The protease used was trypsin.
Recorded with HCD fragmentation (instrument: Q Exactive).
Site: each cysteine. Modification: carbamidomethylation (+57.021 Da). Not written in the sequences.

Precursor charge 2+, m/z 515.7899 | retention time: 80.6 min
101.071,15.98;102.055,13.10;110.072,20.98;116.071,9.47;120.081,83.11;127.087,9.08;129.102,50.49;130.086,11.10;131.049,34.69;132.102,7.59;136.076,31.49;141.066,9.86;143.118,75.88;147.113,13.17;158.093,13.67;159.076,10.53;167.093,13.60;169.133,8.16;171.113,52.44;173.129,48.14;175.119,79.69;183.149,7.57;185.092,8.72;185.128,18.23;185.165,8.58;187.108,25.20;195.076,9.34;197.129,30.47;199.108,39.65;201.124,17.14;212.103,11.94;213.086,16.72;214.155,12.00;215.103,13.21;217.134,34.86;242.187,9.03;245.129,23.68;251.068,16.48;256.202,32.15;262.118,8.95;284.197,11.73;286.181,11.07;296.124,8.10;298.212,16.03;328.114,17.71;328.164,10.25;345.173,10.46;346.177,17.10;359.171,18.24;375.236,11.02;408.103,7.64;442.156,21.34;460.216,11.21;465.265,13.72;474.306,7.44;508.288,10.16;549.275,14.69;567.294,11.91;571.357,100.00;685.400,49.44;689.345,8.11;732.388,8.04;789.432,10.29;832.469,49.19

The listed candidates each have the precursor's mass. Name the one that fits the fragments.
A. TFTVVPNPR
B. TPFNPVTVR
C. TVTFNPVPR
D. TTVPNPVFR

TPFNPVTVR (B). Count the b and y ions that match: 2 for A, 11 for B, 3 for C and 2 for D.

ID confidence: 99%
Interpreted peaks: y1 at 175.119, y3 at 375.236, y4 at 474.306, y5 at 571.357, y5²⁺ at 286.181, y6 at 685.400, y7 at 832.469, y8²⁺ at 465.265, b2 at 199.108, b3 at 346.177, b4 at 460.216, y1-NH3 at 158.093, b3-H2O at 328.164, a2 at 171.113, int(PFN) at 359.171, immonium F at 120.081